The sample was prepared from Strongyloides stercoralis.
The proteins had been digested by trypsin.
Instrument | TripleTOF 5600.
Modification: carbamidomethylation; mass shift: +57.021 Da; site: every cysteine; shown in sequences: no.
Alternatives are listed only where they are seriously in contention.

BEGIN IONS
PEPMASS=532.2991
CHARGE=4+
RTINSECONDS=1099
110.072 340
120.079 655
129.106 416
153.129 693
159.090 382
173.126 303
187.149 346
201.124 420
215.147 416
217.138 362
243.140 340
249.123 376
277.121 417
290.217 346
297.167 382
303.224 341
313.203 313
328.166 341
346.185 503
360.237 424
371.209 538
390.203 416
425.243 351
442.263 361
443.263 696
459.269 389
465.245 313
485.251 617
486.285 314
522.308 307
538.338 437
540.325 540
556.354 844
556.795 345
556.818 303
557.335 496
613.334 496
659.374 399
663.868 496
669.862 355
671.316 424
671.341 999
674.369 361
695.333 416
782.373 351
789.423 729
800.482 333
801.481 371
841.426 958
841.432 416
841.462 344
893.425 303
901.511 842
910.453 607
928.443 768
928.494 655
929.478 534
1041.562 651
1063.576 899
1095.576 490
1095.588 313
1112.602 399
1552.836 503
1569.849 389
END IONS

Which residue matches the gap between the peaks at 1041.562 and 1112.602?
The spacing comes out at 71.040. That corresponds to alanine (A), residue mass 71.037.

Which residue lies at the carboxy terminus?
That is lysine (K).

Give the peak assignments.
371.209 [y3 +HSK], 485.251 [y4 +N], 671.316 [y5 +W], 841.432 [y7 +GL], 1041.562 [y9 +LS], 1112.602 [y10 +A], 556.795 [y10^2], 613.334 [y11^2 +L], 663.868 [y12^2 +T], 201.124 [b2 +LS], 443.263 [b4 +NK], 556.354 [b5 +L], 800.482 [b7 +PF], 901.511 [b8 +T], 910.453 [y8-18], 1095.576 [y10-17], 1552.836 [y14-18], 425.243 [b4-18], 538.338 [b5-18], 442.263 [b8-18^2], 173.126 [a2], 110.072 [imm(H)], 120.079 [imm(F)], 159.090 [imm(W)]

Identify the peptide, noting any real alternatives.
LSNKLPFTLALSGLWNHSK (confidence 99%)

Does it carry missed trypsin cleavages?
1 missed, following K4.

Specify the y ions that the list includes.
y3, y4, y5, y7, y9, y10, y11 and y12.

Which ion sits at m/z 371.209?
It is y3 at m/z 371.209: the last 3 residues (HSK), charge 1+.

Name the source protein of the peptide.
Mitochondrial import receptor subunit TOM40 homolog (A0A0K0EAM8), residues 278 to 296.